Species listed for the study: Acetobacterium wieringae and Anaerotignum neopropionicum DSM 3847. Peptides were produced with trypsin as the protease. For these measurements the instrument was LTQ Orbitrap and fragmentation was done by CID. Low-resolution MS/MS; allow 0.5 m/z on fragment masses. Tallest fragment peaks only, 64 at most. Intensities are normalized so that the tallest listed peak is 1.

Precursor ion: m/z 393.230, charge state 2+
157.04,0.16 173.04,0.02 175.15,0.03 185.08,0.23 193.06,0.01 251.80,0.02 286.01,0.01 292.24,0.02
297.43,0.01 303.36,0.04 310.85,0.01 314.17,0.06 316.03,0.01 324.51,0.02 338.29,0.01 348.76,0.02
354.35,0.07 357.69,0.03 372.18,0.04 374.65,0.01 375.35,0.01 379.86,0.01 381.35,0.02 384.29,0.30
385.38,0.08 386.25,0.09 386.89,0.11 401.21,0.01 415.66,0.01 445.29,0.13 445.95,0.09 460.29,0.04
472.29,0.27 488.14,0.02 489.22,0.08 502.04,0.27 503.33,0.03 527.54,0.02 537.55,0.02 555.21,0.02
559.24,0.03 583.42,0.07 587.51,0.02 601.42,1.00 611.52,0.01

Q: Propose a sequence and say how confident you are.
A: ALESPLR (confidence 0.99)

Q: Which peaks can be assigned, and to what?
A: 175.15 y1, 472.29 y4, 601.42 y5, 357.69 y6 2+, 185.08 b2, 314.17 b3, 157.04 y1-H2O or a2, 384.29 precursor-H2O 2+

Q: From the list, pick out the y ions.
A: y1, y4, y5 and y6.

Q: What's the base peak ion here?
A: m/z 601.42 represents y5, namely the last 5 residues (ESPLR), charge 1+.